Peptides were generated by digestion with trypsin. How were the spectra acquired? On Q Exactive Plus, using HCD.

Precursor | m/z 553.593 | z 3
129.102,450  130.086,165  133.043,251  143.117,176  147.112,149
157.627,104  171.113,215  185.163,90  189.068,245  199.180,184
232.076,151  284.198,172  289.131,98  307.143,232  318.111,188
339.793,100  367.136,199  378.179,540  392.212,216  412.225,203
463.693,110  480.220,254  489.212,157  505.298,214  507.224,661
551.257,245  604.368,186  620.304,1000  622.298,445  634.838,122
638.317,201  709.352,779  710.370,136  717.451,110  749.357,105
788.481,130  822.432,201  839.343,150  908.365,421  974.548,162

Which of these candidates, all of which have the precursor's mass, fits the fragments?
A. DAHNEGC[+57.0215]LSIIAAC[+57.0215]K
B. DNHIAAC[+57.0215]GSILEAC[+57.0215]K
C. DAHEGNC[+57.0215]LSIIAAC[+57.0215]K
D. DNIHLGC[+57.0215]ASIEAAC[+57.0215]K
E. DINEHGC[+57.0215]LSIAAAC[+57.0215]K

B. In terms of matched b and y ions, the counts are 3 for A, 11 for B, 3 for C, 4 for D and 3 for E.

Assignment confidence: very high, 99%
Fragment matches:
  129.102 y1-H2O
  130.086 y1-NH3
  133.043 imm C(cam)
  147.112 y1
  232.076 int. AC[+57.0215]
  289.131 y2-H2O
  307.143 y2
  367.136 b3
  378.179 y3
  463.693 b9²⁺
  480.220 b4
  489.212 y4-H2O
  507.224 y4
  551.257 b5
  620.304 y5
  622.298 b6
  638.317 y12-NH3²⁺
  839.343 b8
  908.365 b9-H2O